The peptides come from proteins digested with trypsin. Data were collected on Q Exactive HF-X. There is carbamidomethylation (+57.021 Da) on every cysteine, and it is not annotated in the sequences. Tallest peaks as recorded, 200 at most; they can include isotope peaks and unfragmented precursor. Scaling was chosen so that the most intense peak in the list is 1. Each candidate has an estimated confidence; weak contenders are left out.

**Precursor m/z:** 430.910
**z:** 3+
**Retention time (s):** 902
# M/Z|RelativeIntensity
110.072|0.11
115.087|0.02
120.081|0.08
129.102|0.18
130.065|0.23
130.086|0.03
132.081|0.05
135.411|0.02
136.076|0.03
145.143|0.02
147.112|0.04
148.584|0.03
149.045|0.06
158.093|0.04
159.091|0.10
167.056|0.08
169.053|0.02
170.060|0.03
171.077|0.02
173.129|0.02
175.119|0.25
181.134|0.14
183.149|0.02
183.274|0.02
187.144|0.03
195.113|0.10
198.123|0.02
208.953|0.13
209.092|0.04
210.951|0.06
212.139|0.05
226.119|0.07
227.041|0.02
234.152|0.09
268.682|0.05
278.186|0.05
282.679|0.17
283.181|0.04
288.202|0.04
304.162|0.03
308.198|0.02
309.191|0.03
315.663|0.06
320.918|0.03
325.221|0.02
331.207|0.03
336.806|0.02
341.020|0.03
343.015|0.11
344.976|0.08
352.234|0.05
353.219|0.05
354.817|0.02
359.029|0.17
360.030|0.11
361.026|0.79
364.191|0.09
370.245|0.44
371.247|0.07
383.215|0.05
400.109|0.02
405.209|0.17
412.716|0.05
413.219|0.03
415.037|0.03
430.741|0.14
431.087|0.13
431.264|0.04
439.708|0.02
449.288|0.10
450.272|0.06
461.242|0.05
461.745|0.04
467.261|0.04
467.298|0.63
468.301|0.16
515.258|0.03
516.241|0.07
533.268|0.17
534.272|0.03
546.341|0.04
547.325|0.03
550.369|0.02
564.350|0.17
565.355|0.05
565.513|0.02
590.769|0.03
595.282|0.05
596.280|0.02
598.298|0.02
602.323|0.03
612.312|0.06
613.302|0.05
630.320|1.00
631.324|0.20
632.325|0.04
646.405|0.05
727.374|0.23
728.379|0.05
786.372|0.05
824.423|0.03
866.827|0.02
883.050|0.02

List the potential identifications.
KIQPPPPQTER (confidence 99%)

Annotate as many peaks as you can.
175.119	y1+
304.162	y2+
405.209	y3+
533.268	y4+
630.320	y5+
315.663	y5++
727.374	y6+
364.191	y6++
824.423	y7+
412.716	y7++
461.242	y8++
370.245	b3+
467.298	b4+
234.152	b4++
564.350	b5+
282.679	b5++
331.207	b6++
158.093	y1-NH3+
515.258	y4-H2O+
516.241	y4-NH3+
612.312	y5-H2O+
352.234	b3-H2O+
353.219	b3-NH3+
449.288	b4-H2O+
450.272	b4-NH3+
546.341	b5-H2O+
547.325	b5-NH3+
195.113	int PP
198.123	int QP-CO
226.119	int QP
283.181	b5++ iso1
371.247	b3+ iso1
413.219	y7++ iso1
461.745	y8++ iso1
468.301	b4+ iso1
534.272	y4+ iso1
565.355	b5+ iso1
631.324	y5+ iso1
632.325	y5+ iso2
728.379	y6+ iso1

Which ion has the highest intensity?
m/z 630.320 represents y5+, namely the last 5 residues (PQTER), charge 1+.

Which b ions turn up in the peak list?
b3, b4, b5 and b6.

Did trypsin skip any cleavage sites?
Cleavage did not occur after K1; the total is 1.

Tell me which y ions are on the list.
y1, y2, y3, y4, y5, y6, y7 and y8.